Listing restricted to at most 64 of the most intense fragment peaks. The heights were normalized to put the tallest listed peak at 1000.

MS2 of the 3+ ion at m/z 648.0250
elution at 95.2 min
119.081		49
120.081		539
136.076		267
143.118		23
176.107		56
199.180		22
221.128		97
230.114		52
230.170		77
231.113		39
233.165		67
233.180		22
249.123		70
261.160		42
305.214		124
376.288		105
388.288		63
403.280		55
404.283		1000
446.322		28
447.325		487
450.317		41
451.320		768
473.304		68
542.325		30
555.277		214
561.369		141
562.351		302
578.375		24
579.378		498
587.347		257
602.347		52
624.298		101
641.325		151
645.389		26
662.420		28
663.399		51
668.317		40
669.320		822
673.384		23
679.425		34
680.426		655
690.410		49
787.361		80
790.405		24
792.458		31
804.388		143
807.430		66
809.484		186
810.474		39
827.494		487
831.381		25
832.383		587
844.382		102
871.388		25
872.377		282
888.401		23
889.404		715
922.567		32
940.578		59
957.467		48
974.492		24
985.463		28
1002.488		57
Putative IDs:
1. (+304.21)-VC(+47.98)NYGLIFTQK(+304.21)	90%
Modified residues: a TMTpro tag on the N-terminus, trioxidation on C2 and a TMTpro tag on K11
Share of listed intensity explained: 81%
Bond coverage: 10 of 10
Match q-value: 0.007
Order not shown by the fragments: none
Ion assignments: b1 (404.283), b3 (669.320), y1 (451.320), b5 (889.404), y3 (680.426), b4 (832.383), F immonium (120.081), y2 (579.378), y4 (827.494), y2-NH3 (562.351), b5-NH3 (872.377), Y immonium (136.076), b2 (555.277), y4-H2O (809.484), a3 (641.325), a4 (804.388), y2-H2O (561.369), cleaved tag (305.214), a1 (376.288), internal FT-CO (221.128), internal FT (249.123), internal IF-CO (233.165), y5 (940.578), b6 (1002.488), internal TQ (230.114), y3-NH3 (663.399), internal IF (261.160), internal FT-H2O (231.113), y4-NH3 (810.474), y5-H2O (922.567), b6-NH3 (985.463), y3-H2O (662.420), b5-H2O (871.388), a6 (974.492)

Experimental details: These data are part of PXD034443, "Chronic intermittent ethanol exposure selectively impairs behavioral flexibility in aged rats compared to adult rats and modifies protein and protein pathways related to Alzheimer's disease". The biological source of the sample is Rattus norvegicus. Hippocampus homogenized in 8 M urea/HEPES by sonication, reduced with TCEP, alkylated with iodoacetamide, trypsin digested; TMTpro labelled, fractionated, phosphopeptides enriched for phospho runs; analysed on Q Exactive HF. Sample conditions: material: hippocampus; time: young adult (8 weeks old at start); tmt mix: ethanol gavage and water gavage rats; fraction: 13. Digestion was done with trypsin. Mass spectrometer: Q Exactive HF.